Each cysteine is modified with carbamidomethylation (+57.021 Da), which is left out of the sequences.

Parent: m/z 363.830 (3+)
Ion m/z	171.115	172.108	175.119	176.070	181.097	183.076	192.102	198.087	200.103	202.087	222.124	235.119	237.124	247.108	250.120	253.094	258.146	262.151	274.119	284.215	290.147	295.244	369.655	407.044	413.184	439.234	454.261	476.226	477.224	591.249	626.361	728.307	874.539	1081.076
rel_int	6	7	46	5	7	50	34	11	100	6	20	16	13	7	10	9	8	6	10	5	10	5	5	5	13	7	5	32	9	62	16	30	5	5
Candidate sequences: {"YTPHDWDR": 0.99}
Modified residues: none
Formula: C49H64N14O15
Calculated monoisotopic mass: 1088.4676 Da
Explained intensity: 38%
Backbone bonds with an ion: 6 of 7
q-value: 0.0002
Order not shown by the fragments: Y1-T2
Ion assignments: 175.119 y1, 237.124 a2, 247.108 b2-H2O, 250.120 b4++, 290.147 y2, 413.184 y6++, 476.226 y3, 591.249 y4, 728.307 y5

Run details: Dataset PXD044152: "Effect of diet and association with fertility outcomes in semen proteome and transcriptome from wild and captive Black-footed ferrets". Derived from Mustela nigripes. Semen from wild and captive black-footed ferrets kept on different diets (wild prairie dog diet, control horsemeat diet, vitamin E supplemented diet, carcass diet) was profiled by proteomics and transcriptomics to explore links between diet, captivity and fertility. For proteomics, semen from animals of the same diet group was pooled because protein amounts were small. Experimental condition: material: semen (pooled by diet group); method: C18 nanoLC 60 min, Orbitrap Exploris 480, data-dependent acquisition. Peptides were generated by digestion with trypsin.